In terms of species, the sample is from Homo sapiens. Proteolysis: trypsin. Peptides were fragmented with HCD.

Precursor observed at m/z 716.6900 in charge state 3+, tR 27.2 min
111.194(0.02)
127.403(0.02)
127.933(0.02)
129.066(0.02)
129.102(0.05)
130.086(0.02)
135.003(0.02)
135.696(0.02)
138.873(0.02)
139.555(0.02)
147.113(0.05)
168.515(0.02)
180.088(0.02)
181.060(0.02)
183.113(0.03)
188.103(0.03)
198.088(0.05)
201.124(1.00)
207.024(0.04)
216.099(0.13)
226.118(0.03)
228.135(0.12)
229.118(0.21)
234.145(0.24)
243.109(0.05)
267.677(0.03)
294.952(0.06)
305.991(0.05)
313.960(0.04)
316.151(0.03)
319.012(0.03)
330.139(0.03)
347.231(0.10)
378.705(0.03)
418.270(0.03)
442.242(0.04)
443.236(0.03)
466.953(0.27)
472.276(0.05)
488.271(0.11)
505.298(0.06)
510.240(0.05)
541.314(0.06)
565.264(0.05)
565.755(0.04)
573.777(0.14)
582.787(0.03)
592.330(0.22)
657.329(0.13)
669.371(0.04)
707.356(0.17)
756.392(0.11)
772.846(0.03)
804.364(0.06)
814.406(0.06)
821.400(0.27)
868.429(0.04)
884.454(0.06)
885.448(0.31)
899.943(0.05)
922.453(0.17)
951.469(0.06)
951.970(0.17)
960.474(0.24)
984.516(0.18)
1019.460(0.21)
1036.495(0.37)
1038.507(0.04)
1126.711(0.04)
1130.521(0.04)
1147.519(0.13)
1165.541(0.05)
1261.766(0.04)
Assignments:
y1 +K	147.113
y2 +S	234.145
y3 +L	347.231
y4 +A	418.270
y5 +S	505.298
y6 +S	592.330
y7 +D	707.356
y8 +N	821.400
y9 +T	922.453
y11 +QN(deam)	1165.541
y1-H2O	129.102
y1-NH3	130.086
y4-NH3++	201.124
y5-NH3	488.271
y10-H2O	1019.460
y10-H2O++	510.240
y11-H2O	1147.519
internal AG	129.066
internal TN-CO	188.103
internal TN-H2O	198.088
internal TN	216.099
internal VQ	228.135
First choice: SRERRAGAVQN(deam)TNDSSALSK
Match probability: 40%
Not ruled out: SRERRAGAVQ(deam)NTNDSSALSK, probability 35%; SRERRAGAVQNTNDSSALSK selected as M+1, probability 10%
Neutral mass: 2147.048 Da